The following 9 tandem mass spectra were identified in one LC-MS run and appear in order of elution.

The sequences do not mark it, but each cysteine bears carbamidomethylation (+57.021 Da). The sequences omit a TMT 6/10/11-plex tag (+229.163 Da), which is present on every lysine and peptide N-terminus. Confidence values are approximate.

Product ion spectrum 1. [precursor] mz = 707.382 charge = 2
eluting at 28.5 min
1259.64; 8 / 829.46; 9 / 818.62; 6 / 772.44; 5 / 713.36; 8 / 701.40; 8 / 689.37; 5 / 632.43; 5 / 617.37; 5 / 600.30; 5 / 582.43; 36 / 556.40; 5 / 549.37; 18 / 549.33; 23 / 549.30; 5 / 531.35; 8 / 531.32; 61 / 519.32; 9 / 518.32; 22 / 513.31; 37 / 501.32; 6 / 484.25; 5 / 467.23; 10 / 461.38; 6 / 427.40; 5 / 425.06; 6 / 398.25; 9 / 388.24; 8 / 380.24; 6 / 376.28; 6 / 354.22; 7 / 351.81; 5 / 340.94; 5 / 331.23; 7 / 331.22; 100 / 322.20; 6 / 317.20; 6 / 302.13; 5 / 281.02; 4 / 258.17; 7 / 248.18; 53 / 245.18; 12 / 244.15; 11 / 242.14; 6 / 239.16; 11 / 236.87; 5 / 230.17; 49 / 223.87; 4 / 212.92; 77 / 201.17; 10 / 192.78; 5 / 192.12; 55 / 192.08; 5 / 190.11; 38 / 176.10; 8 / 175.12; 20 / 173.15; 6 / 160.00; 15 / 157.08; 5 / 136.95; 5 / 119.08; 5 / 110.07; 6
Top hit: SAIAEAGTPPDR
Confidence: fairly confident, 90%
Identified fragments: 175.12 -> y1 +R, 484.25 -> y4 +PPD, 713.36 -> y7 +AGT, 317.20 -> b1 +S, 388.24 -> b2 +A, 501.32 -> b3 +I, 701.40 -> b5 +AE, 772.44 -> b6 +A, 829.46 -> b7 +G, 467.23 -> y4-NH3, 230.17 -> whole tag

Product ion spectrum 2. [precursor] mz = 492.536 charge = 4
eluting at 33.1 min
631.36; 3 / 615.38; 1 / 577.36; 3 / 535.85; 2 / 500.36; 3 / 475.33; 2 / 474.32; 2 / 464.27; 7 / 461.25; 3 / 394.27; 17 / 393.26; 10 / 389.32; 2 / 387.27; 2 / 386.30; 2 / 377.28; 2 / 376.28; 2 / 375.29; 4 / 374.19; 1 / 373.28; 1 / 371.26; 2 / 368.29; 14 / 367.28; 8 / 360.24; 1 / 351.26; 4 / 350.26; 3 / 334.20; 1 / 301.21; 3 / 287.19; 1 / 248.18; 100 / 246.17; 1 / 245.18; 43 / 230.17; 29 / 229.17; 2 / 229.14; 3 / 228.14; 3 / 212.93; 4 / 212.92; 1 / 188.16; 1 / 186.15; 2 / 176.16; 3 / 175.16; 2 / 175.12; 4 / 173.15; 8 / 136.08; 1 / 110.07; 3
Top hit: AYIEPQRGHADIVIR
Confidence: fairly confident, 90%
Identified fragments: 175.12 -> y1 +R, 387.27 -> y3 +VI, 500.36 -> y4 +I, 615.38 -> y5 +D, 631.36 -> y11++, 301.21 -> b1 +A, 464.27 -> b2 +Y, 577.36 -> b3 +I, 110.07 -> immonium H, 136.08 -> immonium Y, 230.17 -> whole tag

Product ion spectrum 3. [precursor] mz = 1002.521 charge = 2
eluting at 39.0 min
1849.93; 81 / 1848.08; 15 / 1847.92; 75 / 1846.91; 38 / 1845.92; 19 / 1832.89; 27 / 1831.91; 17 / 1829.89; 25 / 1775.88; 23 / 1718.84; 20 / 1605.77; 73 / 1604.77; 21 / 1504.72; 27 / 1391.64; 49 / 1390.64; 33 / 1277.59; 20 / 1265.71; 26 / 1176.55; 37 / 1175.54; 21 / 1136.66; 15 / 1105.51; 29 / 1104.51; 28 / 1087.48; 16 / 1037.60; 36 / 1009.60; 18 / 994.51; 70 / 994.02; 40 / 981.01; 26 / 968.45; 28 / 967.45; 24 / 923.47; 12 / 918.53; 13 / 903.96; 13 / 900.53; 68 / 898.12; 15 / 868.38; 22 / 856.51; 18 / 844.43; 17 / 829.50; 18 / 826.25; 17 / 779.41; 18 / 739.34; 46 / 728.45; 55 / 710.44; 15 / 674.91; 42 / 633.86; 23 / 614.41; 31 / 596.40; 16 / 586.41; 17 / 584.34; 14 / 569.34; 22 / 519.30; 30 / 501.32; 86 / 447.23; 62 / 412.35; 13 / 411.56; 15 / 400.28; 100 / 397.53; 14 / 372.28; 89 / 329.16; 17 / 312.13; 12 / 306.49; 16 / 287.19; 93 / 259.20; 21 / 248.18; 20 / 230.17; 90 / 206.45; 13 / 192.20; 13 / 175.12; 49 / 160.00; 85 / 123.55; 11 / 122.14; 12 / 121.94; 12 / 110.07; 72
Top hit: GITINTAHVEYETGNR
Confidence: confident, 99%
Identified fragments: 175.12 -> y1 +R, 447.23 -> y4 +TGN, 739.34 -> y6 +YE, 868.38 -> y7 +E, 967.45 -> y8 +V, 1104.51 -> y9 +H, 1175.54 -> y10 +A, 1390.64 -> y12 +NT, 1604.77 -> y14 +TI, 287.19 -> b1 +G, 400.28 -> b2 +I, 501.32 -> b3 +T, 614.41 -> b4 +I, 728.45 -> b5 +N, 829.50 -> b6 +T, 900.53 -> b7 +A, 1037.60 -> b8 +H, 519.30 -> b8++, 1136.66 -> b9 +V, 1265.71 -> b10 +E, 779.41 -> b12++ +YE, 329.16 -> y3-NH3, 1087.48 -> y9-NH3, 596.40 -> b4-H2O, 710.44 -> b5-H2O, 259.20 -> a1, 372.28 -> a2, 586.41 -> a4, 1009.60 -> a8, 110.07 -> immonium H, 230.17 -> whole tag, 968.45 -> y8 iso1, 1105.51 -> y9 iso1, 1391.64 -> y12 iso1

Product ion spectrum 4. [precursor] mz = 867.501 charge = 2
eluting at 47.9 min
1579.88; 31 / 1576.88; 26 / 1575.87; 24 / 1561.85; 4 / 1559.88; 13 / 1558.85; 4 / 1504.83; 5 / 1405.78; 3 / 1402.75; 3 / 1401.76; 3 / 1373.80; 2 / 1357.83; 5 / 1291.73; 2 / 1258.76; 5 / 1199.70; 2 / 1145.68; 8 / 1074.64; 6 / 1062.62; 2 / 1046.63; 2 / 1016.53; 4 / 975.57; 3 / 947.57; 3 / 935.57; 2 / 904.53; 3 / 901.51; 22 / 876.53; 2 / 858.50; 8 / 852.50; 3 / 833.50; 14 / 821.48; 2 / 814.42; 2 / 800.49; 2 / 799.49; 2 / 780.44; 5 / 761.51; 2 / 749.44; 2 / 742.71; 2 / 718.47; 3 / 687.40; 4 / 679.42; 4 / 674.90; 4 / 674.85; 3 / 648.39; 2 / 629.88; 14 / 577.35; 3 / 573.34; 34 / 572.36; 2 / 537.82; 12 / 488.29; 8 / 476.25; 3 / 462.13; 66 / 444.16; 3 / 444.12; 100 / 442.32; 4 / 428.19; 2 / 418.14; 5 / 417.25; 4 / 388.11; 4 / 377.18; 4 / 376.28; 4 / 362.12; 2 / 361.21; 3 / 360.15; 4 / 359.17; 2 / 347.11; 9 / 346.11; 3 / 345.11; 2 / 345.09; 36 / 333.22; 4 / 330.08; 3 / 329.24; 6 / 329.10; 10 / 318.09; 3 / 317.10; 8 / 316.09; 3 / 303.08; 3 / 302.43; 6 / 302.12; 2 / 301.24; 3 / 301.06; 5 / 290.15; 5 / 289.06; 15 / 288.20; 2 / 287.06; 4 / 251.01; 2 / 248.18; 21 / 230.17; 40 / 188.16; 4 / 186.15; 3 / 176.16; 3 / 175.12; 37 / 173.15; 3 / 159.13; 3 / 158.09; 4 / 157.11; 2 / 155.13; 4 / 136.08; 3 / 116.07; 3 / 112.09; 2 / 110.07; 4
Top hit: MKDAAVAIVSDR
Confidence: confident, 99%
Identified fragments: 175.12 -> y1 +R, 290.15 -> y2 +D, 377.18 -> y3 +S, 476.25 -> y4 +V, 901.51 -> y9, 1016.53 -> y10 +D, 1373.80 -> y11 +K, 687.40 -> y11++, 361.21 -> b1 +M, 718.47 -> b2 +K, 833.50 -> b3 +D, 904.53 -> b4 +A, 975.57 -> b5 +A, 1074.64 -> b6 +V, 537.82 -> b6++, 1145.68 -> b7 +A, 573.34 -> b7++, 1258.76 -> b8 +I, 629.88 -> b8++, 1357.83 -> b9 +V, 679.42 -> b9++, 1559.88 -> b11 +SD, 780.44 -> b11++, 157.11 -> y1-H2O, 158.09 -> y1-NH3, 359.17 -> y3-H2O, 360.15 -> y3-NH3, 333.22 -> a1, 876.53 -> a4, 947.57 -> a5, 858.50 -> p-H2O++, 112.09 -> immonium R-NH3, 230.17 -> whole tag

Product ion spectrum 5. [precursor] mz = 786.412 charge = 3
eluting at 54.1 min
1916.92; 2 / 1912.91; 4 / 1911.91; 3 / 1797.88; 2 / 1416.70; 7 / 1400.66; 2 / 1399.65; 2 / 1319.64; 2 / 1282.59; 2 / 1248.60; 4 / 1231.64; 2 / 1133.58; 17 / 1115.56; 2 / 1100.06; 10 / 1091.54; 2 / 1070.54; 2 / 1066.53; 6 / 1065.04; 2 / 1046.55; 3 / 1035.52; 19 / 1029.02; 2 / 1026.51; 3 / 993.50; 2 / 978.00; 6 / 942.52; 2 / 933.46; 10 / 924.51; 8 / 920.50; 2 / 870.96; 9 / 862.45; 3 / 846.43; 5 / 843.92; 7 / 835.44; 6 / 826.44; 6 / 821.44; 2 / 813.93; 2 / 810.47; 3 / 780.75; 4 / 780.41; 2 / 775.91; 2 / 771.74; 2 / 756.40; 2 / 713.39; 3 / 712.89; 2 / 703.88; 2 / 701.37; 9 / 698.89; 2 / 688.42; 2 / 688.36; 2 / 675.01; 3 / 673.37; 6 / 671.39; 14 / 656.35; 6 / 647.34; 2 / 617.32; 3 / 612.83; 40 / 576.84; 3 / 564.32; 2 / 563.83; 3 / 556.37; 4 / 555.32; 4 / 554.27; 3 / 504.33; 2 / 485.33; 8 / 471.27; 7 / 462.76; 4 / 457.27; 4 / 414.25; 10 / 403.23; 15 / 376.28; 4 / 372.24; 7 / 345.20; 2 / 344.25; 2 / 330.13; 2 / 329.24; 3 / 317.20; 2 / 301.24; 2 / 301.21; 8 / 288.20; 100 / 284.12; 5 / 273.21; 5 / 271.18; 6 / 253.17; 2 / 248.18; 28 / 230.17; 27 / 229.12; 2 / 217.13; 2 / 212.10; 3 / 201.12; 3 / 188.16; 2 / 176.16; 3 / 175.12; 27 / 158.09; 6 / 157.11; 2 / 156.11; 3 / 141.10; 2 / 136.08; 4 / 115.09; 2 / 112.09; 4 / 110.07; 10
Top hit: AALADRNPADSLSGTAVDDLR
Confidence: confident, 99%
Identified fragments: 175.12 -> y1 +R, 288.20 -> y2 +L, 403.23 -> y3 +D, 617.32 -> y5 +VD, 688.36 -> y6 +A, 846.43 -> y8 +GT, 933.46 -> y9 +S, 1046.55 -> y10 +L, 1133.58 -> y11 +S, 1248.60 -> y12 +D, 1319.64 -> y13 +A, 1416.70 -> y14 +P, 843.92 -> y16++ +RN, 993.50 -> y19++ +LAD, 1029.02 -> y20++ +A, 301.21 -> b1 +A, 372.24 -> b2 +A, 485.33 -> b3 +L, 556.37 -> b4 +A, 671.39 -> b5 +D, 414.25 -> b6++ +R, 471.27 -> b7++ +N, 555.32 -> b9++ +PA, 612.83 -> b10++ +D, 656.35 -> b11++ +S, 712.89 -> b12++ +L, 756.40 -> b13++ +S, 835.44 -> b15++ +GT, 870.96 -> b16++ +A, 920.50 -> b17++ +V, 978.00 -> b18++ +D, 1035.52 -> b19++ +D, 157.11 -> y1-H2O, 158.09 -> y1-NH3, 271.18 -> y2-NH3, 1115.56 -> y11-H2O, 810.47 -> b6-NH3, 924.51 -> b7-NH3, 462.76 -> b7-NH3++, 647.34 -> b11-H2O++, 703.88 -> b12-H2O++, 775.91 -> b14-H2O++, 826.44 -> b15-H2O++, 862.45 -> b16-NH3++, 1026.51 -> b19-H2O++, 273.21 -> a1, 344.25 -> a2, 780.41 -> p-H2O+++, 201.12 -> internal SL, 212.10 -> internal NP, 229.12 -> internal DL, 284.12 -> internal PAD, 330.13 -> internal VDD, 112.09 -> immonium R-NH3, 230.17 -> whole tag, 713.39 -> b12++ iso1, 780.75 -> p-H2O+++ iso1

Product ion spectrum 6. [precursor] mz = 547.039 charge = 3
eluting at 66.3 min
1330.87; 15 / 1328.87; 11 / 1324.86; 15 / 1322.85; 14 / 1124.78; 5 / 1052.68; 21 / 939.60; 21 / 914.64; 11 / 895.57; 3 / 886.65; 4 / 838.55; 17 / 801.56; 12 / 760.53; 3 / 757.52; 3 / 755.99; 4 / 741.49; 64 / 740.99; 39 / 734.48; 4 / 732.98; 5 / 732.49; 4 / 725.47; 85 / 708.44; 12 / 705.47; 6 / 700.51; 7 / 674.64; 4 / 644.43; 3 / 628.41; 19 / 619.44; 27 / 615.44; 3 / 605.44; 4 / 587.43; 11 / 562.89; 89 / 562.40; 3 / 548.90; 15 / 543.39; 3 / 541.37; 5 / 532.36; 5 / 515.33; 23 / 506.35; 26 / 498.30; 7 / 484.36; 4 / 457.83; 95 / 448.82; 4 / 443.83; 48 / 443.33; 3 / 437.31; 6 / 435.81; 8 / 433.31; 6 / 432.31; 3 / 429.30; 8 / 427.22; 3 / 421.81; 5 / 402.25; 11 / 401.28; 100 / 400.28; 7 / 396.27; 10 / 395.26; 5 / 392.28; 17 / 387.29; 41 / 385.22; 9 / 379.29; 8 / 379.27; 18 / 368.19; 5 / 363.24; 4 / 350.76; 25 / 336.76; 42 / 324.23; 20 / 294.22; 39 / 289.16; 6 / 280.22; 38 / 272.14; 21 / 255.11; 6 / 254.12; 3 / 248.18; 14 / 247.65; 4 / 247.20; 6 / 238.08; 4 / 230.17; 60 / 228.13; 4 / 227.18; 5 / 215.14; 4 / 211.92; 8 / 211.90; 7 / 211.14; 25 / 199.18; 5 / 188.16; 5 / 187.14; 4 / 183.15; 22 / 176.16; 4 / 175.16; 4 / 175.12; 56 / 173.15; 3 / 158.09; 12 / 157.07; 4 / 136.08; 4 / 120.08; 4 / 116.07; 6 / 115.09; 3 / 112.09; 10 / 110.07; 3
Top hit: KITLPLLLNR
Confidence: confident, 99%
Identified fragments: 175.12 -> y1 +R, 289.16 -> y2 +N, 402.25 -> y3 +L, 515.33 -> y4 +L, 628.41 -> y5 +L, 725.47 -> y6 +P, 363.24 -> y6++, 838.55 -> y7 +L, 939.60 -> y8 +T, 1052.68 -> y9 +I, 587.43 -> b1 +K, 294.22 -> b1++, 700.51 -> b2 +I, 350.76 -> b2++, 801.56 -> b3 +T, 401.28 -> b3++, 914.64 -> b4 +L, 457.83 -> b4++, 506.35 -> b5++ +P, 1124.78 -> b6 +L, 562.89 -> b6++, 619.44 -> b7++ +L, 158.09 -> y1-NH3, 272.14 -> y2-NH3, 385.22 -> y3-NH3, 498.30 -> y4-NH3, 708.44 -> y6-NH3, 392.28 -> b3-H2O++, 448.82 -> b4-H2O++, 886.65 -> a4, 541.37 -> p-NH3+++, 183.15 -> internal LP-CO, 187.14 -> internal IT-CO, 199.18 -> internal LL-CO, 211.14 -> internal LP, 215.14 -> internal IT, 227.18 -> internal LL, 228.13 -> internal LN, 324.23 -> internal LPL, 437.31 -> internal LPLL, 112.09 -> immonium R-NH3, 230.17 -> whole tag

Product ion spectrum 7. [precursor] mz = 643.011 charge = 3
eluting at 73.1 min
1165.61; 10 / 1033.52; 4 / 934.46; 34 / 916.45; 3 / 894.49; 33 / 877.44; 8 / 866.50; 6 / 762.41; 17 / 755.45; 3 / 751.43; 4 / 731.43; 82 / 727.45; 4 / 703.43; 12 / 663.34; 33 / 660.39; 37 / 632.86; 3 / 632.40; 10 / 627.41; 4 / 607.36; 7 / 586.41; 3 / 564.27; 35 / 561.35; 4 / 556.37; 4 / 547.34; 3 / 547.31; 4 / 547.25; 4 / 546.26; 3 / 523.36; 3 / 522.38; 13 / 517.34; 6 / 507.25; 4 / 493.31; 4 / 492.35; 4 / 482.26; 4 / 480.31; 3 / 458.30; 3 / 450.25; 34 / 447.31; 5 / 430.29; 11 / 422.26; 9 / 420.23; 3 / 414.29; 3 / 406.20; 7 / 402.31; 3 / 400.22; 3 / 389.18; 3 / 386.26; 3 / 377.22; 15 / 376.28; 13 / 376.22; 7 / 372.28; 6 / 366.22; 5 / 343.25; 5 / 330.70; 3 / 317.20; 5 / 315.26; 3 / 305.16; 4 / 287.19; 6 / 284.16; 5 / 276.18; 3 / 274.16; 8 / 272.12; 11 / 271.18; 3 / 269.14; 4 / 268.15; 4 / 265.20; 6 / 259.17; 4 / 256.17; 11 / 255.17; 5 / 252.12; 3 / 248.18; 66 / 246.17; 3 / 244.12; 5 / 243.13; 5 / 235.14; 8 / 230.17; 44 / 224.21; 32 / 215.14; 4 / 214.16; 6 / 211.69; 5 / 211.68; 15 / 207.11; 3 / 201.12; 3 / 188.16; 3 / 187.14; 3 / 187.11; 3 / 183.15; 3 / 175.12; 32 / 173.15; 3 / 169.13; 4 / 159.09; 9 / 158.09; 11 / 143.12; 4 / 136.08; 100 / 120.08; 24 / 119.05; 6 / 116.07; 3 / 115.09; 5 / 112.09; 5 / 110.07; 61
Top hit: GYPLAYVGDVVGTGSSR
Confidence: confident, 99%
Identified fragments: 175.12 -> y1 +R, 406.20 -> y4 +GSS, 507.25 -> y5 +T, 564.27 -> y6 +G, 663.34 -> y7 +V, 762.41 -> y8 +V, 877.44 -> y9 +D, 934.46 -> y10 +G, 1033.52 -> y11 +V, 287.19 -> b1 +G, 450.25 -> b2 +Y, 547.31 -> b3 +P, 660.39 -> b4 +L, 731.43 -> b5 +A, 894.49 -> b6 +Y, 1165.61 -> b9 +VGD, 158.09 -> y1-NH3, 389.18 -> y4-NH3, 546.26 -> y6-H2O, 547.25 -> y6-NH3, 916.45 -> y10-H2O, 422.26 -> a2, 632.40 -> a4, 703.43 -> a5, 866.50 -> a6, 272.12 -> internal VGD, 112.09 -> immonium R-NH3, 136.08 -> immonium Y, 230.17 -> whole tag

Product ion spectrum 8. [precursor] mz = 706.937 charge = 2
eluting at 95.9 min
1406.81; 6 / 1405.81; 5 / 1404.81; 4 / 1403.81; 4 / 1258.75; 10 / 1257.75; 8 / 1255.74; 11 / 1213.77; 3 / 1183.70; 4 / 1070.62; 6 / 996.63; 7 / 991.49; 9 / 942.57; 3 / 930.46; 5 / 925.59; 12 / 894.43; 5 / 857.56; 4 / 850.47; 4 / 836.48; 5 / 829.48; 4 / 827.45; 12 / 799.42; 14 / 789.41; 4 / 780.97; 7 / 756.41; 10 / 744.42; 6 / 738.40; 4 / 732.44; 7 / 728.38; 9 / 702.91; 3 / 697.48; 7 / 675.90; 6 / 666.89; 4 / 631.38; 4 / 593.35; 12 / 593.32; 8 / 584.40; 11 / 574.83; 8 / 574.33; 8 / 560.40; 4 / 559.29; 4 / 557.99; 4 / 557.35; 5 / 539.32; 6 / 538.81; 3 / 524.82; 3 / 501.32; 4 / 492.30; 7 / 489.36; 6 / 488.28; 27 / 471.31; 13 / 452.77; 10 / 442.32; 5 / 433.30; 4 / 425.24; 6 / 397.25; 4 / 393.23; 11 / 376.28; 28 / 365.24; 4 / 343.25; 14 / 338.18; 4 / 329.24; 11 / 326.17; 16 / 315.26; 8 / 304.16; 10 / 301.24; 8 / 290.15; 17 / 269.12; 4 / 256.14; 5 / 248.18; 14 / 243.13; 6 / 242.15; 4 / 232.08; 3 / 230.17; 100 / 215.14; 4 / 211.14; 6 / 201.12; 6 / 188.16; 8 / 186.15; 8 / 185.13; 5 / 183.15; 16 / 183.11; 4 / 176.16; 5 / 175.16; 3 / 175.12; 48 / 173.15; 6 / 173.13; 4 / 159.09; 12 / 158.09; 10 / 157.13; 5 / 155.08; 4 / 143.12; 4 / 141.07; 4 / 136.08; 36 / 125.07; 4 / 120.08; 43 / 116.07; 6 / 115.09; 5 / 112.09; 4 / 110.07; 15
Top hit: LQIILDALER
Confidence: confident, 99%
Identified fragments: 175.12 -> y1 +R, 304.16 -> y2 +E, 488.28 -> y4 +AL, 829.48 -> y7 +ILD, 942.57 -> y8 +I, 1070.62 -> y9 +Q, 343.25 -> b1 +L, 471.31 -> b2 +Q, 584.40 -> b3 +I, 697.48 -> b4 +I, 925.59 -> b6 +LD, 996.63 -> b7 +A, 158.09 -> y1-NH3, 315.26 -> a1, 112.09 -> immonium R-NH3, 230.17 -> whole tag

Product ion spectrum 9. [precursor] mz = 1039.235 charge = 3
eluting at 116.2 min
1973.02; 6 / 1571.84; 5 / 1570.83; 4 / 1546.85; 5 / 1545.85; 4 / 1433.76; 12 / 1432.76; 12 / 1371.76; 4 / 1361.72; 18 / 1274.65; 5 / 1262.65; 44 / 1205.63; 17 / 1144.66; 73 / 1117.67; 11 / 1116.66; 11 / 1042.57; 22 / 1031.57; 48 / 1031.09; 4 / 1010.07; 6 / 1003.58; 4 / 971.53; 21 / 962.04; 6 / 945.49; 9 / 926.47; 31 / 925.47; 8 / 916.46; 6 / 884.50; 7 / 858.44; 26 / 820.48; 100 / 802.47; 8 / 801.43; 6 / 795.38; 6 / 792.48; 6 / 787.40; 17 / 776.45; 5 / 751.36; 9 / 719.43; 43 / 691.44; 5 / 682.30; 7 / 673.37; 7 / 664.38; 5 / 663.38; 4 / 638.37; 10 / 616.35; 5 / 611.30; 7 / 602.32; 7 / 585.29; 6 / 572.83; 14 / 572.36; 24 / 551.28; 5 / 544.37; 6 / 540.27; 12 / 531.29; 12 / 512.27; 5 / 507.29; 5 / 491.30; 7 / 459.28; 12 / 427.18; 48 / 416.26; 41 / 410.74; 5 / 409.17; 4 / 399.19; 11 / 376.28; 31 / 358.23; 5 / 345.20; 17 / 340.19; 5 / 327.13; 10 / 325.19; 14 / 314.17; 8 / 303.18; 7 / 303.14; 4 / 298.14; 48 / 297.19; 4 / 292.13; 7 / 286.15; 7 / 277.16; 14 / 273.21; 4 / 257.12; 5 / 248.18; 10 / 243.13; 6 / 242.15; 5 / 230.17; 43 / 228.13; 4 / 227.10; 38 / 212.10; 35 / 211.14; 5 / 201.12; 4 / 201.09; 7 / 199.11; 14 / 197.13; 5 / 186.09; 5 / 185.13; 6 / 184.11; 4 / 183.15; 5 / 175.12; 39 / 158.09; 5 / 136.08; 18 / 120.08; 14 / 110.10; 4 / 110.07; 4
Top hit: GATLFTPNLPEAELAVGYAIANAADLQR
Confidence: fairly confident, 90%
Identified fragments: 175.12 -> y1 +R, 303.18 -> y2 +Q, 416.26 -> y3 +L, 531.29 -> y4 +D, 602.32 -> y5 +A, 673.37 -> y6 +A, 787.40 -> y7 +N, 858.44 -> y8 +A, 971.53 -> y9 +I, 1042.57 -> y10 +A, 1205.63 -> y11 +Y, 1262.65 -> y12 +G, 1361.72 -> y13 +V, 1432.76 -> y14 +A, 1545.85 -> y15 +L, 358.23 -> b2 +GA, 459.28 -> b3 +T, 572.36 -> b4 +L, 719.43 -> b5 +F, 820.48 -> b6 +T, 1031.57 -> b8 +PN, 1144.66 -> b9 +L, 1570.83 -> b13, 158.09 -> y1-NH3, 286.15 -> y2-NH3, 802.47 -> b6-H2O, 544.37 -> a4, 691.44 -> a5, 792.48 -> a6, 1003.58 -> a8, 1116.66 -> a9, 183.15 -> internal LP-CO, 184.11 -> internal PN-CO, 185.13 -> internal LA, 186.09 -> internal AN, 199.11 -> internal TP, 201.09 -> internal EA, 211.14 -> internal LP, 212.10 -> internal PN, 227.10 -> internal PE, 228.13 -> internal NL, 242.15 -> internal LQ, 243.13 -> internal EL, 257.12 -> internal ANA, 292.13 -> internal GYA, 298.14 -> internal PEA, 314.17 -> internal AEL, 325.19 -> internal PNL, 340.19 -> internal LPE, 427.18 -> internal PEAE, 540.27 -> internal PEAEL, 551.28 -> internal PNLPE, 611.30 -> internal PEAELA, 120.08 -> immonium F, 136.08 -> immonium Y, 230.17 -> whole tag, 1117.67 -> a9 iso1, 1433.76 -> y14 iso1, 1546.85 -> y15 iso1, 1571.84 -> b13 iso1

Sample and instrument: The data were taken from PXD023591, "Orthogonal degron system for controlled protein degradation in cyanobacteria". The origin of the sample is Synechococcus elongatus PCC 7942 = FACHB-805. The study installs and optimizes an orthogonal degron system for inducible, controlled protein degradation in the cyanobacterium Synechococcus elongatus PCC 7942. Proteome-wide effects were assessed by TMT-labelled quantitative proteomics comparing uninduced cultures with cultures induced for 2 h and 4 h, three replicates each, all multiplexed in one run. The sample: strain: PCC 7942; method: TMT labelling, nanoLC-MS/MS Q Exactive HF-X, HCD DDA; mixed conditions: uninduced, 2 h induced, 4 h induced degron system (3 replicates each). The protein sample was treated with trypsin for digestion.